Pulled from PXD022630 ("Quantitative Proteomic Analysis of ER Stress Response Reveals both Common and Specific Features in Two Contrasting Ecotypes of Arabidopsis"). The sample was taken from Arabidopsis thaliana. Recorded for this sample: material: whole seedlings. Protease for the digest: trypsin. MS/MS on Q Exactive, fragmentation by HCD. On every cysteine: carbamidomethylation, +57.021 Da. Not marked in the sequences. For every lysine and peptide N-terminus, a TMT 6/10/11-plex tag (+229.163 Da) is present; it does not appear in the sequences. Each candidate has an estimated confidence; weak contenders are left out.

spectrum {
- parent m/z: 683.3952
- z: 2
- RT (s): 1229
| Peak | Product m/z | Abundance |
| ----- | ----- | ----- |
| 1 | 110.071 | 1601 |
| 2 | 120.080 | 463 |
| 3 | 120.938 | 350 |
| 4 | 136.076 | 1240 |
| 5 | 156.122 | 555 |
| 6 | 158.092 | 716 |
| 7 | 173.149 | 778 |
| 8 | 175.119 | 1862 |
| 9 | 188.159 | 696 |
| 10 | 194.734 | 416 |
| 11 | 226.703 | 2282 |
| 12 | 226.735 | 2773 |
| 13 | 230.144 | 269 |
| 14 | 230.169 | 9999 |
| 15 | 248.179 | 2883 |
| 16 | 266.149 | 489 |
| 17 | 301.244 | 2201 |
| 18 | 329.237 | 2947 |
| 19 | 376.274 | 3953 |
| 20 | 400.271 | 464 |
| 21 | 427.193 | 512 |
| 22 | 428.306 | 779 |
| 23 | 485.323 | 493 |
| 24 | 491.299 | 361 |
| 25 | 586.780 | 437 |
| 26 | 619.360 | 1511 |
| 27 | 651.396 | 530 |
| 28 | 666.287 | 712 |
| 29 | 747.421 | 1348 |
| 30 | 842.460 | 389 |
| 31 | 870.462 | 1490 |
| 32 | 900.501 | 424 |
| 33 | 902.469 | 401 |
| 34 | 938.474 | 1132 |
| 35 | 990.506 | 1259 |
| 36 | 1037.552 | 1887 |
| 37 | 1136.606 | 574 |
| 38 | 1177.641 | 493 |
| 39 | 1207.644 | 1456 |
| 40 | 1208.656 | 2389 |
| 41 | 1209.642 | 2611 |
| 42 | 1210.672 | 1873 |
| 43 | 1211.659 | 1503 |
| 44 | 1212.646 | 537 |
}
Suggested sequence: VVGFDQDK
Confidence: 90%
Formula: C56[13C]8H102N12[15N]2O18
Explained intensity: 46%
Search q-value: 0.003
Observed mass: 1364.776 Da
Residues the ladder does not order: F4-D5
Labelled peaks: 120.080: Imm-F, 230.169: intact tag, 301.244: a1, 329.237: b1, 376.274: y1, 428.306: b2, 485.323: b3, 491.299: y2, 619.360: y3, 747.421: b5, 938.474: y6, 990.506: b7, 1037.552: y7